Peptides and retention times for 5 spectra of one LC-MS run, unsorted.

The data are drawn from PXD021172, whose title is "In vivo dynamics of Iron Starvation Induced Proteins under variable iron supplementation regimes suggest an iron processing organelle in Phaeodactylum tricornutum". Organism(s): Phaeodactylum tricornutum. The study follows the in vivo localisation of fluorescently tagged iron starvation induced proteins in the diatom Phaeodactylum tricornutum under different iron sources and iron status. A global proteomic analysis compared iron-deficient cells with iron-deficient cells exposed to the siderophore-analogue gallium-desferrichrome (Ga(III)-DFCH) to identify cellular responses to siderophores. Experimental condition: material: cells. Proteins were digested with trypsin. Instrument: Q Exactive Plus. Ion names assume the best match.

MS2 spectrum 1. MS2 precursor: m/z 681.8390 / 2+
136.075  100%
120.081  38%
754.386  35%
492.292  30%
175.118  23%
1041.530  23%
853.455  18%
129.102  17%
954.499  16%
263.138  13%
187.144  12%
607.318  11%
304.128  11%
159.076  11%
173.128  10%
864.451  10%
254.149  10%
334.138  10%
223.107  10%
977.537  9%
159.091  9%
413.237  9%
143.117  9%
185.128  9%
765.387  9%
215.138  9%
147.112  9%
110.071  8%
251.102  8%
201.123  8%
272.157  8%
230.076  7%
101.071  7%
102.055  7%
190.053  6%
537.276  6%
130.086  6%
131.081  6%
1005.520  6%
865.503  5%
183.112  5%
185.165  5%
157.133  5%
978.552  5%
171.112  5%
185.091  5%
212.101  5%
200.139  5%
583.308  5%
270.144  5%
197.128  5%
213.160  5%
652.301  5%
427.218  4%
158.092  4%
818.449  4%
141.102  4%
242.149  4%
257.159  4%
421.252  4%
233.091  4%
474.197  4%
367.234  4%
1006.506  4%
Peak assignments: 175.118 (y1 +R) | 421.252 (y3 +FV) | 492.292 (y4 +A) | 607.318 (y5 +D) | 754.386 (y6 +F) | 853.455 (y7 +V) | 954.499 (y8 +T) | 1041.530 (y9 +S) | 159.076 (b2 +AS) | 158.092 (y1-NH3) | 257.159 (y2-NH3) | 304.128 (b3-H2O) | 131.081 (a2) | 173.128 (internal TV-CO) | 183.112 (internal TV-H2O) | 201.123 (internal TV) | 223.107 (internal SY-CO) | 233.091 (internal SY-H2O) | 251.102 (internal SY) | 334.138 (internal FDA) | 120.081 (imm(F)) | 136.075 (imm(Y))
Best candidate: ASYSTVFDAFVR
Probability: 99%
tR = 64.3 min

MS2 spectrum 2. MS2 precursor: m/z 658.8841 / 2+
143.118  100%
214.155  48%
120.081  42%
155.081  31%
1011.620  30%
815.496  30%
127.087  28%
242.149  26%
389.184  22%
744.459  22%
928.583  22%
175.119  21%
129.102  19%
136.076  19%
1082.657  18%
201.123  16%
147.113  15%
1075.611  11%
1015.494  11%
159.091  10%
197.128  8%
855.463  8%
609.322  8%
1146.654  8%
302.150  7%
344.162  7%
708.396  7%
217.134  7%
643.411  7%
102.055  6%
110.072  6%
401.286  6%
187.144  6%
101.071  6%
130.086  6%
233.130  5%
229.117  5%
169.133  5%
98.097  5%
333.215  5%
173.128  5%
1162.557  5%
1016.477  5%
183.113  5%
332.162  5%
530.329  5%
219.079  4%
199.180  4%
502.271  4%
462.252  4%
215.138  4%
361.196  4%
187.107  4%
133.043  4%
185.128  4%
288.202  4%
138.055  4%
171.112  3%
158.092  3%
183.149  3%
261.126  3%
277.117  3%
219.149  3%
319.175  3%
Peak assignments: 175.119 (y1 +R) | 288.202 (y2 +L) | 401.286 (y3 +L) | 530.329 (y4 +E) | 643.411 (y5 +L) | 744.459 (y6 +T) | 815.496 (y7 +A) | 928.583 (y8 +L) | 1075.611 (y9 +M[Oxidation]) | 1146.654 (y10 +A) | 171.112 (b1 +[Carbamidomethyl]-L) | 242.149 (b2 +A) | 389.184 (b3 +M[Oxidation]) | 502.271 (b4 +L) | 158.092 (y1-NH3) | 1011.620 (y9-CH4SO) | 1082.657 (y10-CH4SO) | 143.118 (a1) | 214.155 (a2) | 185.128 (internal LA) | 187.144 (internal TL-CO) | 197.128 (internal TL-H2O) | 215.138 (internal TL) | 219.079 (internal AM[Oxidation]) | 233.130 (internal M[Oxidation]L-CO) | 261.126 (internal M[Oxidation]L) | 332.162 (internal AM[Oxidation]L) | 102.055 (imm(E))
Best candidate: [Carbamidomethyl]-LAM[Oxidation]LATLELLR
Probability: 85%
tR = 65.4 min

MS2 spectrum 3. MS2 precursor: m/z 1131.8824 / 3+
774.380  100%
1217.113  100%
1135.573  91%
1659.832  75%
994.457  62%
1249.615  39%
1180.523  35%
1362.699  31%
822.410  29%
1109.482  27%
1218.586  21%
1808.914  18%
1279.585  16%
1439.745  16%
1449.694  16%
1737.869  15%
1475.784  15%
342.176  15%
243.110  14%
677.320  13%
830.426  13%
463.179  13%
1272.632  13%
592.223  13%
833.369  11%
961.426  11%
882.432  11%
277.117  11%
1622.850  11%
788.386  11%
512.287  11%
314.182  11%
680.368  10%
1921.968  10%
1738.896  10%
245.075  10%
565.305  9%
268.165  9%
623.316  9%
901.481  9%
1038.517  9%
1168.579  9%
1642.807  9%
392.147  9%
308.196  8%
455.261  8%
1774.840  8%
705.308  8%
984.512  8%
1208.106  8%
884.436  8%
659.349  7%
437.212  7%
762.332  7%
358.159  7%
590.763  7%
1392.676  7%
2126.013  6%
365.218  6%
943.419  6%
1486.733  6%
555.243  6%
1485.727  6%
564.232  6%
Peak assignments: 437.212 (y3 +FDR) | 565.305 (y4 +K) | 822.410 (y6 +QE) | 994.457 (y8 +GD) | 1109.482 (y9 +D) | 555.243 (y9(2+)) | 1180.523 (y10 +A) | 590.763 (y10(2+)) | 1279.585 (y11 +V) | 1392.676 (y12 +L) | 1449.694 (y13 +G) | 1659.832 (y15 +PL) | 830.426 (y15(2+)) | 1774.840 (y16 +D) | 2126.013 (y19 +GFF) | 1168.579 (y21(2+) +PL) | 1217.113 (y22(2+) +P) | 463.179 (b4) | 592.223 (b5 +E) | 705.308 (b6 +L) | 762.332 (b7 +G) | 833.369 (b8 +A) | 961.426 (b9 +Q) | 677.320 (y5-NH3) | 1642.807 (y15-NH3) | 1208.106 (y22-H2O(2+)) | 1272.632 (y23-NH3(2+)) | 943.419 (b9-H2O) | 564.232 (a5) | 245.075 (internal ED) | 268.165 (internal PLG) | 277.117 (internal FE) | 308.196 (internal PPL) | 358.159 (internal DEL) | 365.218 (internal PPLG) | 392.147 (internal FED) | 512.287 (internal PPLGF)
Best candidate: AFEDELGAQPPLGFFDPLGLVADGDQEKFDR
Probability: 99%
tR = 89.4 min

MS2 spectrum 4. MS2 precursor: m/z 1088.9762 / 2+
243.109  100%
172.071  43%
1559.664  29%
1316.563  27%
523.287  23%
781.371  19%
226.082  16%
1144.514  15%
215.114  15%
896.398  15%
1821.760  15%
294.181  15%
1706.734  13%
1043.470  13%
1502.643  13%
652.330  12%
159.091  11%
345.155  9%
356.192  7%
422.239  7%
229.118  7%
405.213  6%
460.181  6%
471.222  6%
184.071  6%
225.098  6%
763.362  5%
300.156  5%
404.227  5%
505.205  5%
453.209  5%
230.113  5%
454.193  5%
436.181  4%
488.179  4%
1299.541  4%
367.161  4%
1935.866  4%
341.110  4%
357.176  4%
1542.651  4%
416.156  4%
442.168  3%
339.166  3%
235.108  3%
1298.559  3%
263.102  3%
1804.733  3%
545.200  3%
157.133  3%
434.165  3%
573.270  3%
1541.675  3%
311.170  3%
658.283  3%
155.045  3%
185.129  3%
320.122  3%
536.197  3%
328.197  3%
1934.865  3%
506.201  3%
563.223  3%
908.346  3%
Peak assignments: 294.181 (y2 +FK) | 422.239 (y3 +Q) | 523.287 (y4 +T) | 652.330 (y5 +E) | 781.371 (y6 +E) | 896.398 (y7 +D) | 1043.470 (y8 +F) | 1144.514 (y9 +T) | 1316.563 (y10 +D[Carbamidomethyl]) | 1502.643 (y11 +W) | 1559.664 (y12 +G) | 1706.734 (y13 +F) | 1821.760 (y14 +D) | 172.071 (b2 +NG) | 243.109 (b3 +A) | 356.192 (b4 +I) | 471.222 (b5 +D) | 404.227 (y3-H2O) | 405.213 (y3-NH3) | 763.362 (y6-H2O) | 1298.559 (y10-H2O) | 1299.541 (y10-NH3) | 1542.651 (y12-NH3) | 1804.733 (y14-NH3) | 155.045 (b2-NH3) | 225.098 (b3-H2O) | 226.082 (b3-NH3) | 339.166 (b4-NH3) | 453.209 (b5-H2O) | 454.193 (b5-NH3) | 658.283 (b7-NH3) | 215.114 (a3) | 328.197 (a4) | 157.133 (internal AI-CO) | 185.129 (internal AI) | 229.118 (internal ID) | 230.113 (internal TQ) | 235.108 (internal DF-CO) | 263.102 (internal DF) | 300.156 (internal AID) | 320.122 (internal DFG) | 357.176 (internal GAID) | 416.156 (internal GWD[Carbamidomethyl]) | 442.168 (internal WD[Carbamidomethyl]T-H2O) | 460.181 (internal WD[Carbamidomethyl]T) | 506.201 (internal DFGW) | 536.197 (internal D[Carbamidomethyl]TFD) | 563.223 (internal FGWD[Carbamidomethyl]) | 159.091 (imm(W))
Best candidate: NGAIDFGWD[Carbamidomethyl]TFDEETQFK
Probability: 90%
tR = 71.5 min

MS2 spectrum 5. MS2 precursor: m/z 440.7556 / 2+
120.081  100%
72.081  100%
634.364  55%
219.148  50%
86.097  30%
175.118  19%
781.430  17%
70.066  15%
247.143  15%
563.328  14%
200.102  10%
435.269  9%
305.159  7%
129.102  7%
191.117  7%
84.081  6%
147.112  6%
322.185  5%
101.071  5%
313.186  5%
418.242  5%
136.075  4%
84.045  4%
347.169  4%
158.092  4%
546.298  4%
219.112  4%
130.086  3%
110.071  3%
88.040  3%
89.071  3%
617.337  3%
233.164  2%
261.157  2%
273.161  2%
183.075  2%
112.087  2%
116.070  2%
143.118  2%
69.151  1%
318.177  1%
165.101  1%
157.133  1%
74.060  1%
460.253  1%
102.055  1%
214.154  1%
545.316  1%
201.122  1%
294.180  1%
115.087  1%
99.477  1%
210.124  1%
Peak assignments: 175.118 (y1 +R) | 322.185 (y2 +F) | 435.269 (y3 +L) | 563.328 (y4 +Q) | 634.364 (y5 +A) | 781.430 (y6 +F) | 247.143 (b2 +VF) | 318.177 (b3 +A) | 158.092 (y1-NH3) | 305.159 (y2-NH3) | 418.242 (y3-NH3) | 545.316 (y4-H2O) | 546.298 (y4-NH3) | 617.337 (y5-NH3) | 219.148 (a2) | 191.117 (internal FA-CO) | 200.102 (internal AQ) | 219.112 (internal FA) | 233.164 (internal LF-CO) | 261.157 (internal LF) | 313.186 (internal AQL) | 347.169 (internal FAQ) | 460.253 (internal FAQL) | 72.081 (imm(V)) | 84.045 (imm(Q-NH3)) | 86.097 (imm(L/I)) | 101.071 (imm(Q)) | 112.087 (imm(R-NH3)) | 120.081 (imm(F))
Best candidate: VFAQLFR
Probability: 99%
tR = 48.2 min